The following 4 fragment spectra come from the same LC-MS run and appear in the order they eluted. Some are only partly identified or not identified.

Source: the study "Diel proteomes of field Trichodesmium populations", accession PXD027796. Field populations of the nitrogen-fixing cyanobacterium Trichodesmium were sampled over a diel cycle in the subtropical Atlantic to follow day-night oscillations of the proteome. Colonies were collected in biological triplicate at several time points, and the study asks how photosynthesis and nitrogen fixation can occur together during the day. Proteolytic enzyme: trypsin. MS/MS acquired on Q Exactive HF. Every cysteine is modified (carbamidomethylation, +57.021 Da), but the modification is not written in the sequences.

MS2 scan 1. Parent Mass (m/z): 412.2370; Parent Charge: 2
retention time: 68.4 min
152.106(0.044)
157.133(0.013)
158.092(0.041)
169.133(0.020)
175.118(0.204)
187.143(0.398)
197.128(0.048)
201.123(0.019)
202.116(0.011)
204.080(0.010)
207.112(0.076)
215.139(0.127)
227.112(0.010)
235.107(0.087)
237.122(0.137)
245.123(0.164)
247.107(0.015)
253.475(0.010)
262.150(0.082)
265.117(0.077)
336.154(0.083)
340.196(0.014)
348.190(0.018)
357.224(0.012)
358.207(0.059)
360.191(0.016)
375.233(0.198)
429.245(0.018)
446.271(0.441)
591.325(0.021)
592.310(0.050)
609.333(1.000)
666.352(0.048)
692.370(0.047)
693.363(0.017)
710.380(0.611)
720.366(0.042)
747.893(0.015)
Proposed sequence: LTYAISR (95%)
PTMs: none
Monoisotopic mass: 822.4600 Da
Bonds covered: 6 of 6
Neutral mass: 822.459 Da
Matched peaks: 175.118: y1 | 262.150: y2 | 375.233: y3 | 446.271: y4 | 609.333: y5 | 710.380: y6 | 215.139: b2 | 158.092: y1-17 | 245.123: y2-17 | 357.224: y3-18 | 358.207: y3-17 | 429.245: y4-17 | 591.325: y5-18 | 592.310: y5-17 | 692.370: y6-18 | 197.128: b2-18 | 360.191: b3-18 | 187.143: a2 | 201.123: IS internal | 207.112: YA-28 internal | 235.107: YA internal | 237.122: TY-28 internal | 247.107: TY-18 internal | 265.117: TY internal | 336.154: TYA internal | 348.190: YAI internal

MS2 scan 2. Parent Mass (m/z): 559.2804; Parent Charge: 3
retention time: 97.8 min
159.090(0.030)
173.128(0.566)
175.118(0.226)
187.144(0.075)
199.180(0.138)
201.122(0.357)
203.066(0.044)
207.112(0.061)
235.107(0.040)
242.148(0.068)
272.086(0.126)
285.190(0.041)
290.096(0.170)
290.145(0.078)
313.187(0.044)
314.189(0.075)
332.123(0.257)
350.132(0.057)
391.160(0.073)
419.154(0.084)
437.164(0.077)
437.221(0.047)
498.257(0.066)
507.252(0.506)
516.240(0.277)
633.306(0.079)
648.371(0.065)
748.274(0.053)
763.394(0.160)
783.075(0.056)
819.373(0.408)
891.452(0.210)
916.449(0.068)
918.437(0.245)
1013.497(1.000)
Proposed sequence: not identified
Neutral mass: 1674.819 Da

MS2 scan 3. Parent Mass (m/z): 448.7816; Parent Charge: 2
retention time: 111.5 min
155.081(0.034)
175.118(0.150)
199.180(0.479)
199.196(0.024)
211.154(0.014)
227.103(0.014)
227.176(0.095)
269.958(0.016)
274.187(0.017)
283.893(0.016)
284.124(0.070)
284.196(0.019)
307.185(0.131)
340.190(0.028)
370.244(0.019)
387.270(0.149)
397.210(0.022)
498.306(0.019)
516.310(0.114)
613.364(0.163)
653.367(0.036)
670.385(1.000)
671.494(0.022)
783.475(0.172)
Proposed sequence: LLGPELVR (98%)
PTMs: none
Monoisotopic mass: 895.5491 Da
Bonds covered: 7 of 7
Neutral mass: 895.549 Da
Matched peaks: 175.118: y1 | 274.187: y2 | 387.270: y3 | 516.310: y4 | 613.364: y5 | 307.185: y5(2+) | 670.385: y6 | 783.475: y7 | 227.176: b2 | 284.196: b3 | 370.244: y3-17 | 498.306: y4-18 | 653.367: y6-17 | 199.180: a2 | 155.081: GP internal | 227.103: PE internal | 284.124: GPE internal

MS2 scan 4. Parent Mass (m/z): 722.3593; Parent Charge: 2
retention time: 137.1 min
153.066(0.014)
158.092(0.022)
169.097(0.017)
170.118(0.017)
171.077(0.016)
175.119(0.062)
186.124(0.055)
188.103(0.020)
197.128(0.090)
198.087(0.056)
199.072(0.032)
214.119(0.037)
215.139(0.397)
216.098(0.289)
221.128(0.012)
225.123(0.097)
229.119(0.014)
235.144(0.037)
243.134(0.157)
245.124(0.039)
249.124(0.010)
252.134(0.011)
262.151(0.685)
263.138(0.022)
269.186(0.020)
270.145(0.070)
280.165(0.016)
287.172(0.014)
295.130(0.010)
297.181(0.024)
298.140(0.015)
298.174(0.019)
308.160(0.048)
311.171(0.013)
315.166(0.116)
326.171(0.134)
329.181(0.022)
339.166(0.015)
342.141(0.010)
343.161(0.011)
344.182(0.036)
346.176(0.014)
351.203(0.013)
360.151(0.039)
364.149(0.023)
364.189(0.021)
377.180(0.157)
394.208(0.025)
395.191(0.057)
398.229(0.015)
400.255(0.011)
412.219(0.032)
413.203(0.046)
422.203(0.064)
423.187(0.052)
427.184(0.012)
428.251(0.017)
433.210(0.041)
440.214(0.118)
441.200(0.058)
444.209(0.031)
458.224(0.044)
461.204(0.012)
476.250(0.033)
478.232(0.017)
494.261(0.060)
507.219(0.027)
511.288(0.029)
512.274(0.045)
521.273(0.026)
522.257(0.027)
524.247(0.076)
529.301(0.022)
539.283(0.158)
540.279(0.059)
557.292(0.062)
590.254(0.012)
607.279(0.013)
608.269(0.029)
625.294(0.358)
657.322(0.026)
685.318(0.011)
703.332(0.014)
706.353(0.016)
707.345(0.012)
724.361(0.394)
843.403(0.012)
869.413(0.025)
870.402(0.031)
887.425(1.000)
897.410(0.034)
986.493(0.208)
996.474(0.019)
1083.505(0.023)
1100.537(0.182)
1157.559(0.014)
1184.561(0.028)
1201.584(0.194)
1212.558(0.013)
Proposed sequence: none found
Neutral mass: 1442.704 Da